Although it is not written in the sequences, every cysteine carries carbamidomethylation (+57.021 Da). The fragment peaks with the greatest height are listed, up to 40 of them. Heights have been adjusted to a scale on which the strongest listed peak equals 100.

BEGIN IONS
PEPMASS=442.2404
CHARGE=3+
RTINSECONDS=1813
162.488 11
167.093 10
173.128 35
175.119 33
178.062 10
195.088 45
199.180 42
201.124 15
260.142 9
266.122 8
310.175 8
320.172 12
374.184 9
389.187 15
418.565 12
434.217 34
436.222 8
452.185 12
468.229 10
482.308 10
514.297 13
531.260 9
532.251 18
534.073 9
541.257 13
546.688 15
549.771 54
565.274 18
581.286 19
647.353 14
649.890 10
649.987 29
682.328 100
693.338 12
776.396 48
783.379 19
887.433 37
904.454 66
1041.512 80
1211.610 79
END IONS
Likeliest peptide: LLGHQELQQMK
Confidence: 0.99
Lower-ranked matches: none close
Calculated monoisotopic mass: 1323.6969 Da | Error: +1.9 ppm | Explained intensity: 54% | Cleavages seen: 6 of 10 | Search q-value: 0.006 | Order taken from the database: L7-K11
Fragment ions: 1041.512 [y(8)], 1211.610 [y(10)], 904.454 [y(7)], 549.771 [y(9)(2+)], 776.396 [y(6)], 195.088 [internal GH], 199.180 [a(2)], 887.433 [y(7)-NH3], 581.286 [b(10)-NH3(2+)], 389.187 [y(3)-NH3], 647.353 [y(5)], 541.257 [y(9)-NH3(2+)], 452.185 [internal GHQE], 167.093 [internal GH-CO], 260.142 [y(2)-H2O], 266.122 [internal HQ]

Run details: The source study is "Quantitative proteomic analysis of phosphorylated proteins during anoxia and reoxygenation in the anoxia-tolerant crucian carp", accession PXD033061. Taxonomy: Carassius carassius. Sample details: material: brain; extract: phosphopeptides (TiO2 enrichment). Digestion was done with trypsin. Instrument = Q Exactive.